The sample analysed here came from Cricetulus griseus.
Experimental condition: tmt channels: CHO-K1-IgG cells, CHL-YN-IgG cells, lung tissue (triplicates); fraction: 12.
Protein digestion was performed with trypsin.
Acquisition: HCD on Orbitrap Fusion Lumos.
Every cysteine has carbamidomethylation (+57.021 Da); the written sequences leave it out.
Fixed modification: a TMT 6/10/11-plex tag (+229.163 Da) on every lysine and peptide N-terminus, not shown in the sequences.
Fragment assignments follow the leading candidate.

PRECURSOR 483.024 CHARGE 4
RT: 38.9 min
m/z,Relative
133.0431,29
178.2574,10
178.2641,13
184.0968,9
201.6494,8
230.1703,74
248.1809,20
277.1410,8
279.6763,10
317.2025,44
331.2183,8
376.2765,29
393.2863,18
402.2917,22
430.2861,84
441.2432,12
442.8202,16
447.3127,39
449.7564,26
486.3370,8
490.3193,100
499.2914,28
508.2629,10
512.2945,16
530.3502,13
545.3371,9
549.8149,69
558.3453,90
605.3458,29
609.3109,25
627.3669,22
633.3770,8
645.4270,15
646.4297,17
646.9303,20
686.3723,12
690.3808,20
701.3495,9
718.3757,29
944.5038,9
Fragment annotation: 376.2765 [y1 +K]; 490.3193 [y3 +GG]; 605.3458 [y4 +N[+0.9840]]; 449.7564 [y6++ +HR]; 499.2914 [y7++ +V]; 549.8149 [y8++ +T]; 686.3723 [y10++ +CL]; 317.2025 [b1 +S]; 430.2861 [b2 +I]; 558.3453 [b3 +Q]; 718.3757 [b4 +C]; 441.2432 [y6-NH3++]; 701.3495 [b4-NH3]; 402.2917 [a2]; 530.3502 [a3]; 690.3808 [a4]; 508.2629 [int VHRN[+0.9840]]; 133.0431 [C(cam) immonium]; 230.1703 [whole tag]
Best candidate: SIQCLTVHRN[+0.9840]GGK
Match confidence: 99%
Other contenders: none found
Elemental formula: C76[13C]8H143N23[15N]2O24S
Calculated mass: 1928.0668 Da
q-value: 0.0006
Order not fixed by the main ion series: H8-R9